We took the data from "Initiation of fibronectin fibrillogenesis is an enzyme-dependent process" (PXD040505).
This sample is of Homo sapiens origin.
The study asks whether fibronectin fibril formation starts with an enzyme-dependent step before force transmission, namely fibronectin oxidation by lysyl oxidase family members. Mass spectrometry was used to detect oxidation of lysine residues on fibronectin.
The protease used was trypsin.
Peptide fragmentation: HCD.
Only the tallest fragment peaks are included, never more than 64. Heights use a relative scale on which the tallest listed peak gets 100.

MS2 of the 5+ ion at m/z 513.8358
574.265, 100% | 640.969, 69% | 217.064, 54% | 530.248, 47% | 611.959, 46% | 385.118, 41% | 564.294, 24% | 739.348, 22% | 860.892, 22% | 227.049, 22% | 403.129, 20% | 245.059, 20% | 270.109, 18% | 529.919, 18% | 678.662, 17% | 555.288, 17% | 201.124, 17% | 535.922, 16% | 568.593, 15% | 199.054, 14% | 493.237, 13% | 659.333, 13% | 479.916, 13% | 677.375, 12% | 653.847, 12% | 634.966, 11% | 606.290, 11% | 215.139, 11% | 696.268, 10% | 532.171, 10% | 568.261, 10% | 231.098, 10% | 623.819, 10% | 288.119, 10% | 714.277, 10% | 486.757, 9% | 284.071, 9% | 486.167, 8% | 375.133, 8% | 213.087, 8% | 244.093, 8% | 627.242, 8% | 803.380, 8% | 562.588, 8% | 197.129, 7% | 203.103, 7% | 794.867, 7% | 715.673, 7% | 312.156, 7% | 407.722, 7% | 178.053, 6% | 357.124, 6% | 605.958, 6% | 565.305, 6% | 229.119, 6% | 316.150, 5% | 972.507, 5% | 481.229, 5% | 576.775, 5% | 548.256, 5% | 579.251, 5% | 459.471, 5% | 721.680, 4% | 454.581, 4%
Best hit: C[+39.9949]TGTELSLDQC[+57.0215]AHHGTHITC[+57.0215]KR (confidence 0.75); or other (confidence 0.25)
Observed mass: 2564.143 Da
Ions assigned: y14+++ 574.265, y16+++ 640.969, a2+ 217.064, y15+++ 611.959, b4-H2O+ 385.118, y4+ 564.294, y12++ 739.348, y14++ 860.892, b2-H2O+ 227.049, b4+ 403.129, b2+ 245.059, GTE-H2O internal 270.109, y17+++ 678.662, y9++ 555.288, LS internal 201.124, y13+++ 535.922, y12+++ 493.237, y11++ 659.333, y5+ 677.375, IT internal 215.139, b5+ 532.171, TE internal 231.098, y10++ 623.819, GTE internal 288.119, b7-H2O+ 714.277, y8++ 486.757, b3-H2O+ 284.071, a4+ 375.133, TE-H2O internal 213.087, DQ internal 244.093, b6-H2O+ 627.242, y13++ 803.380, IT-H2O internal 197.129, TE-CO internal 203.103, y13-NH3++ 794.867, y6++ 407.722, LD internal 229.119, SLD internal 316.150, y8+ 972.507, y18+++ 721.680